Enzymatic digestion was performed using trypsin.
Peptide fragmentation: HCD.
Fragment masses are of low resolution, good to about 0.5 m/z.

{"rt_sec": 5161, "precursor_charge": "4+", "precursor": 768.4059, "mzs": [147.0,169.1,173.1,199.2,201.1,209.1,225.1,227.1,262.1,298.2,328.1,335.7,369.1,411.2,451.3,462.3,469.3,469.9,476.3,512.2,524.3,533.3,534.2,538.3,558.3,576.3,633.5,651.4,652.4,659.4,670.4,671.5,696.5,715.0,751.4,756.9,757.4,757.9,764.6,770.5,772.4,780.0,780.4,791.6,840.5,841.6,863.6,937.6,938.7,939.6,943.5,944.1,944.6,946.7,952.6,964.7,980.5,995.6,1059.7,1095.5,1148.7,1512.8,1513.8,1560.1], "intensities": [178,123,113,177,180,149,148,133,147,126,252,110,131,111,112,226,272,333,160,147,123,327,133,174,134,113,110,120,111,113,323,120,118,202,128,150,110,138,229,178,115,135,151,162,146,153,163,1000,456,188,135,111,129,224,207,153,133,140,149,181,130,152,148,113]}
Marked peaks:
147.0 y1
262.1 y2
462.3 y4
533.3 y5
670.4 y6
840.5 y8
937.6 y9
1512.8 y14
756.9 y14++
227.1 b2
451.3 b4
538.3 b5
651.4 b6
764.6 b7
863.6 b8
964.7 b9
1148.7 b11
780.4 b14++
943.5 b17++
751.4 y7-H2O
633.5 b6-H2O
946.7 b9-H2O
1059.7 b10-H2O
199.2 a2
534.2 y5 M+1
671.5 y6 M+1
938.7 y9 M+1
1513.8 y14 M+1
Candidate: LLSHSLLVTLAC(+57.02)HLPN(+0.98)DFTPAVHASLDK 90%
Theoretical neutral mass: 3069.5957 Da | Precursor mass error: -0.4 ppm | Matched intensity: 51% | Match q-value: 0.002 | Precursor neutral mass: 3069.594 Da